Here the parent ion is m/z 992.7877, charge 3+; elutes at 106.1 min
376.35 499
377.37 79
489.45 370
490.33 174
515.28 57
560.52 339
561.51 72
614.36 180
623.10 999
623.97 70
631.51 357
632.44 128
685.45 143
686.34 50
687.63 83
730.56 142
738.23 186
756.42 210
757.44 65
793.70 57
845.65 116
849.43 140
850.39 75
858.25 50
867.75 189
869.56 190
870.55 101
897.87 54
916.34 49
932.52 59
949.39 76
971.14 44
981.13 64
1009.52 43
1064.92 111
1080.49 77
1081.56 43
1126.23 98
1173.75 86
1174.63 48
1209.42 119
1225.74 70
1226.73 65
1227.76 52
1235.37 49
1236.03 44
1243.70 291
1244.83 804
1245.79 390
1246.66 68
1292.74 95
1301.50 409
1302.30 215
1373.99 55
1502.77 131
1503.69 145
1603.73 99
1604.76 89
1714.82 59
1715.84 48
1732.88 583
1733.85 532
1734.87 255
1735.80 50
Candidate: MTEQPMMC[Carbamidomethyl]AYC[Carbamidomethyl]VTEPSAGSDVAAIK[TMT6plex]
How sure: 99%
Modifications: carbamidomethylation on C8, carbamidomethylation on C11 and a TMT 6/10/11-plex tag on K25
Bond coverage: 14 of 24
Protein match: Medium-chain specific acyl-CoA dehydrogenase, mitochondrial (Acadm, P45952)
Residues: 149-173
Organism: Mus musculus
Order taken from the database: M1-M7, C11-V12, P15-G18
Fragment annotation:
376.35	y1+
489.45	y2+
560.52	y3+
631.51	y4+
730.56	y5+
845.65	y6+
932.52	y7+
1244.83	y11+
623.10	y11++
1373.99	y12+
687.63	y12++
738.23	y13++
867.75	y15++
1064.92	y18++
849.43	b7+
1009.52	b8+
1080.49	b9+
1243.70	b10+
1502.77	b12+
1603.73	b13+
1732.88	b14+
1173.75	b21++
1209.42	b22++
1301.50	b24++
1714.82	b14-H2O+
377.37	y1+ M+1
561.51	y3+ M+1
632.44	y4+ M+1
850.39	b7+ M+1
1081.56	b9+ M+1
1245.79	y11+ M+1
1503.69	b12+ M+1
1604.76	b13+ M+1
1715.84	b14-H2O+ M+1
1733.85	b14+ M+1

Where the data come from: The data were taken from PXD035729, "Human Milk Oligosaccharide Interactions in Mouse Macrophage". This sample is of Mus musculus origin. Sample conditions: strain: RAW 264.7; material: macrophage cells; extract: streptavidin enrichment of probe-crosslinked proteins. Protein digestion was performed with trypsin. Method used for fragmentation: CID. Fragment masses are of low resolution, good to about 0.5 m/z.